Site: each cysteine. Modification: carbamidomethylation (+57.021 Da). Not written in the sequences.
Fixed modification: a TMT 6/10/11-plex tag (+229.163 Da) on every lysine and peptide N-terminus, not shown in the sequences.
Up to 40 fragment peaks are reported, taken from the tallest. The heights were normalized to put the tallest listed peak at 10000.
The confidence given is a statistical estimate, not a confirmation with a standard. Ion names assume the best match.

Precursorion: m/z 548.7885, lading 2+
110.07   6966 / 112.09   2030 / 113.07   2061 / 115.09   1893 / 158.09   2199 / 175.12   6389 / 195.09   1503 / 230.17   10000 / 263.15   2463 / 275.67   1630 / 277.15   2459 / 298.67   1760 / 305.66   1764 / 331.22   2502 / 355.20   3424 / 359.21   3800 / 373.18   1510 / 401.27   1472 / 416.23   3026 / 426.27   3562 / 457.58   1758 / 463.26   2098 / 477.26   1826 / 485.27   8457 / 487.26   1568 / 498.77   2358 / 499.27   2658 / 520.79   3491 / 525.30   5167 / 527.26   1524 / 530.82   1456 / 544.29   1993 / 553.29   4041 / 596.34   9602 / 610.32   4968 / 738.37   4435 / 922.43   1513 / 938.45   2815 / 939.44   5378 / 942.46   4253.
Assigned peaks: 175.12 (y1 +R) | 487.26 (y4 +PNT) | 544.29 (y5 +G) | 738.37 (y7 +GH) | 359.21 (b1 +E) | 416.23 (b2 +G) | 553.29 (b3 +H) | 610.32 (b4 +G) | 305.66 (b4++) | 158.09 (y1-NH3) | 373.18 (y3-NH3) | 527.26 (y5-NH3) | 331.22 (a1) | 525.30 (a3) | 110.07 (imm(H)) | 112.09 (imm(R-NH3)) | 230.17 (whole tag)
Top candidate: EGHGPNTR
Match probability: 99%
Chemical formula: C42[13C]4H74N15[15N]O15; Precursor error: +0.0 ppm; Explained intensity: 48%; Backbone bonds with an ion: 5 of 7; Taxon: Mus musculus; Observed mass: 1095.562 Da; Order not shown by the fragments: P5-T7

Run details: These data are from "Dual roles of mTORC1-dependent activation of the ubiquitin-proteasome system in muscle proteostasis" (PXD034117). Sample source (organism): Mus musculus. Experimental condition: material: skeletal muscle. Digestion was done with trypsin. Spectra were acquired on Q Exactive HF.